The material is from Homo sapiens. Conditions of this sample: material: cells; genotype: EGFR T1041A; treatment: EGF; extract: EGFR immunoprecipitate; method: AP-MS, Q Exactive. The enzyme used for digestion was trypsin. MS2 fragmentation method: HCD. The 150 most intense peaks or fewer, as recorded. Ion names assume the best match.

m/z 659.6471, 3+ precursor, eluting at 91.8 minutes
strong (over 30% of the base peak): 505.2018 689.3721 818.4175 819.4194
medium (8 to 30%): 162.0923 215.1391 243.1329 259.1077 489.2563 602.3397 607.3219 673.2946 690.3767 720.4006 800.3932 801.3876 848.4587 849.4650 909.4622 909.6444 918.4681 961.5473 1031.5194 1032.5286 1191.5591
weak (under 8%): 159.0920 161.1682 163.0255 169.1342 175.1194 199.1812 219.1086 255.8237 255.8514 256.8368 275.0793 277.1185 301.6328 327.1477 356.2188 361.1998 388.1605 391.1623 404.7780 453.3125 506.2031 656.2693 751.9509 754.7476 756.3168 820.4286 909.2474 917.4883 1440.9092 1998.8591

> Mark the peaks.
175.1194: y1; 361.1998: y2; 489.2563: y3; 602.3397: y4; 689.3721: y5; 818.4175: y6; 917.4883: y7; 1031.5194: y8; 1191.5591: y9; 277.1185: b2; 391.1623: b3; 505.2018: b4; 673.2946: b6; 259.1077: b2-H2O; 656.2693: b6-NH3; 162.0923: a1; 275.0793: int(C(cam)N); 159.0920: immonium W; 506.2031: b4 13C; 690.3767: y5 13C; 819.4194: y6 13C; 820.4286: y6 13C2; 1032.5286: y8 13C

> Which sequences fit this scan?
#1 (ac)-FSNNPALC(cam)NVESIQWR 0.99